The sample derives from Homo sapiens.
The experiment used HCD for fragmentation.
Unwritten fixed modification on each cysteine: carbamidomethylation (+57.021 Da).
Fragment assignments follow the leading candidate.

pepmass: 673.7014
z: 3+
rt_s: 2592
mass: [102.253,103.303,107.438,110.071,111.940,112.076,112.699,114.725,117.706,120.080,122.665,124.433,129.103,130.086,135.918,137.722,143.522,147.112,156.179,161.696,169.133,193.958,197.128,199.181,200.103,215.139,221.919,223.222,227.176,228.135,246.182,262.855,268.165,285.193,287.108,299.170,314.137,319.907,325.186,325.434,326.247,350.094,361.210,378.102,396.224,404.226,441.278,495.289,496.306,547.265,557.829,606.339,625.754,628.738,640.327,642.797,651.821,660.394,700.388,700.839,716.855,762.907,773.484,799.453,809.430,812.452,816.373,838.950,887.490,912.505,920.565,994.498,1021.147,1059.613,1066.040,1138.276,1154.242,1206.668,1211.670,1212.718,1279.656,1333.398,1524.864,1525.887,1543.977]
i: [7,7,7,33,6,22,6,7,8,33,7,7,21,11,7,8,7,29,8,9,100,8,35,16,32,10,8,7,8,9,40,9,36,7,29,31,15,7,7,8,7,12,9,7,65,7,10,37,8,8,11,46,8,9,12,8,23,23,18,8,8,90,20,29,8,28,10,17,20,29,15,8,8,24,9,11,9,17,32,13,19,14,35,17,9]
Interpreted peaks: y1 at 147.112; y2 at 246.182; y3 at 361.210; y7 at 773.484; y11 at 1211.670; y11(2+) at 606.339; y14(2+) at 762.907; y15(2+) at 812.452; b2 at 197.128; b3 at 268.165; b4 at 396.224; b5 at 495.289; b14(2+) at 716.855; y1-H2O at 129.103; y1-NH3 at 130.086; a2 at 169.133; internal LL-CO at 199.181; internal AQ at 200.103; internal LL at 227.176; internal QV at 228.135; internal VAQ at 299.170; internal QVP at 325.186; Imm-H at 110.071; Imm-F at 120.080
Matches: {"PVAQVPTDPGHFSVLLDVK": "99%"}
Modifications: none
Precursor mass error: -0.6 ppm